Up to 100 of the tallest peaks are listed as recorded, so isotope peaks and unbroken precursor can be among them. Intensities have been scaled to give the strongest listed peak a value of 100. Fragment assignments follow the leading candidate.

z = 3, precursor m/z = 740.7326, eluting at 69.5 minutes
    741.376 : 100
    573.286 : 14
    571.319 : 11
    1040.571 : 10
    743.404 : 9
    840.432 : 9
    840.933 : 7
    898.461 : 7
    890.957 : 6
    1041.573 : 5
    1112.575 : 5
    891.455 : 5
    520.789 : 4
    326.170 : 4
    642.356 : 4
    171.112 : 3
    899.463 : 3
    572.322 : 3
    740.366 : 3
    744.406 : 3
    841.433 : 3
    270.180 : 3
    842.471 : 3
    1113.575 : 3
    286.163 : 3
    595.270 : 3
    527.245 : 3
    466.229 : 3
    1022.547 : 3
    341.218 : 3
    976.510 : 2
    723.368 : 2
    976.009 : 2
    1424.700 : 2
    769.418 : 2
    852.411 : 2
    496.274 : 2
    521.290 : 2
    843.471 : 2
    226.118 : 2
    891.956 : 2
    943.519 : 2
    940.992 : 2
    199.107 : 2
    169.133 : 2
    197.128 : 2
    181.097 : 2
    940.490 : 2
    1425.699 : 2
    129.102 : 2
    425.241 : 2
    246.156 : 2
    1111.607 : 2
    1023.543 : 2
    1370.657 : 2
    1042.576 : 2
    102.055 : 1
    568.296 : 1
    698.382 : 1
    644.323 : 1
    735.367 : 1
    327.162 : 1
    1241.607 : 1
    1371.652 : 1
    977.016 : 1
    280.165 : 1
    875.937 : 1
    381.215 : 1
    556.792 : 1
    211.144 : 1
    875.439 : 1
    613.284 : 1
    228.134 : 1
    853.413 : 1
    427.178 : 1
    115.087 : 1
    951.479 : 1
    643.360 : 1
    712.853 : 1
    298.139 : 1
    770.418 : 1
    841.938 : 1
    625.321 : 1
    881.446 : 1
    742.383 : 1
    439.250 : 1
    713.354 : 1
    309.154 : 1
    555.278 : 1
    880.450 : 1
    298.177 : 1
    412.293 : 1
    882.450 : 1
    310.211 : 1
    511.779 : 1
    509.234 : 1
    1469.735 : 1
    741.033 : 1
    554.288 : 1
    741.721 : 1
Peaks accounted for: 1112.575 (y10), 556.792 (y10++), 1241.607 (y11), 1370.657 (y12), 1469.735 (y13), 735.367 (y13++), 840.432 (y15++), 890.957 (y16++), 940.490 (y17++), 976.009 (y18++), 171.112 (b2), 270.180 (b3), 341.218 (b4), 129.102 (y1-H2O), 228.134 (int(GVA)), 280.165 (int(VTP-H2O)), 298.177 (int(VTP)), 310.211 (int(PLV)), 568.296 (int(PLVEE)), 102.055 (immonium E), 840.933 (y15++ 13C), 841.433 (y15++ 13C2), 841.938 (y15++ 13C3), 891.455 (y16++ 13C), 891.956 (y16++ 13C2), 940.992 (y17++ 13C), 976.510 (y18++ 13C), 977.016 (y18++ 13C2), 1113.575 (y10 13C), 1371.652 (y12 13C)
Rank 1: LGVAVTPLVEEPGDTQRPVDK (0.90)
Monoisotopic mass: 2219.1798 Da | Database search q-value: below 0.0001 | Residues whose order the peaks leave open: L1-G2, P7-L8, P12-K21
Probable second peptide in the scan: AKQQELAEPQTAEPVEVAPTVTAPVEAR (4+), giving 246.156 (y2), 571.319 (y5), 642.356 (y6), 698.382 (b6), 743.404 (y7), 769.418 (b7), 842.471 (y8), 898.461 (b8), 943.519 (y9), 1040.571 (y10), 1111.607 (y11), 1424.700 (b13)

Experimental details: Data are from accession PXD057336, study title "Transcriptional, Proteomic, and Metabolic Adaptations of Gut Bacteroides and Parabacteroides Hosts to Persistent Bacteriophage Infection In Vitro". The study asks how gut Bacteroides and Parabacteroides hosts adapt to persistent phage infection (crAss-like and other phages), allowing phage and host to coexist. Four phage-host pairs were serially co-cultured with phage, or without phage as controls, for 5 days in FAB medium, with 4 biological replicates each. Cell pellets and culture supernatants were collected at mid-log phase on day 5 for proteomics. enzyme=trypsin. Run on Orbitrap Exploris 480, fragmented with HCD.